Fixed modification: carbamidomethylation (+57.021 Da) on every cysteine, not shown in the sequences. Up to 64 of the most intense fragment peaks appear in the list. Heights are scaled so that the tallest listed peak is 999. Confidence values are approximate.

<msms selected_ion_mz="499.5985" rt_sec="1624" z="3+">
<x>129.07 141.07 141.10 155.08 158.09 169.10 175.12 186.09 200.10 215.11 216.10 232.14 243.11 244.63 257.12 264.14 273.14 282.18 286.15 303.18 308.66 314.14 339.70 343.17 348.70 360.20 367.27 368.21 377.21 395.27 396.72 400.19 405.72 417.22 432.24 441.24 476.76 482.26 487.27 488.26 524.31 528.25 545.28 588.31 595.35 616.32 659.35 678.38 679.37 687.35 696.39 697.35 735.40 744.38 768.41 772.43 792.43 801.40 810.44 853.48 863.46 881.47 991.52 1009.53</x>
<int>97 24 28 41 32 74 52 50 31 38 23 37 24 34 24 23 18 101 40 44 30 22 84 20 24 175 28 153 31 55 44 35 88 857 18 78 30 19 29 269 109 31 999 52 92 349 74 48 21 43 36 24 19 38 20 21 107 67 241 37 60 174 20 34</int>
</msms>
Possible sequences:
1) PALLEATGGAAGAGGAGR (confidence 99%)
Modified residues: none
Chemical formula: C62H105N21O22
Matched intensity: 84%
Bonds covered: 16 of 17
Protein match: BTB/POZ domain-containing adapter for CUL3-mediated RhoA degradation protein 1 (KCTD13, Q8WZ19)
Residues: 277-294
Neutral mass: 1495.774 Da
Peak annotations:
129.07,internal-GA
141.10,a2
158.09,y1-NH3
169.10,b2
175.12,y1
186.09,internal-GGA
200.10,internal-GAA
215.11,y2-NH3
216.10,internal-TGG
232.14,y2
243.11,internal-GAGG
244.63,y6++
257.12,internal-GGAA
273.14,y7++
282.18,b3
286.15,y3-NH3
303.18,y3
308.66,y8++
343.17,y4-NH3
360.20,y4
367.27,a4
395.27,b4
400.19,y5-NH3
417.22,y5
488.26,y6
524.31,b5
528.25,y7-NH3
545.28,y7
595.35,b6
616.32,y8
678.38,b7-H2O
687.35,y9
696.39,b7
735.40,b8-H2O
744.38,y10
792.43,b9-H2O
801.40,y11
810.44,b9
853.48,a10
863.46,b10-H2O
881.47,b10
991.52,b12-H2O
1009.53,b12

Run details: Origin (species): Homo sapiens. Frag. method: HCD.